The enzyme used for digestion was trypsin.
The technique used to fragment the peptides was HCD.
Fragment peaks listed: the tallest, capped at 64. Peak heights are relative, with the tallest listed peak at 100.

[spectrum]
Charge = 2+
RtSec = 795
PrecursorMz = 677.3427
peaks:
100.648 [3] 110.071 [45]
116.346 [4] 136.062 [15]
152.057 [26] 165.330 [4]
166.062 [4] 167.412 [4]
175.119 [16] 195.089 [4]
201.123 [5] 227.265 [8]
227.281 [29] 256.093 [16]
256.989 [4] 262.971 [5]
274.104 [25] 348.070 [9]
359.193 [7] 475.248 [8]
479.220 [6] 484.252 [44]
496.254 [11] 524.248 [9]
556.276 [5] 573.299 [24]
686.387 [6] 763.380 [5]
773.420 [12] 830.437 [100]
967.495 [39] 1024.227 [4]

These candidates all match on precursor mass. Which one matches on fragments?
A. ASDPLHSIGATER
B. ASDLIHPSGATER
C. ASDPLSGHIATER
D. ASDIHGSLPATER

Option D.

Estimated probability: 99%
Interpreted peaks:
imm H: 110.071
y1: 175.119
internal HG: 195.089
internal SL: 201.123
b3-H2O: 256.093
b3: 274.104
y9++: 484.252
a5: 496.254
b5: 524.248
y5-NH3: 556.276
y5: 573.299
y6: 686.387
b8-H2O: 763.380
y7: 773.420
y8: 830.437
y9: 967.495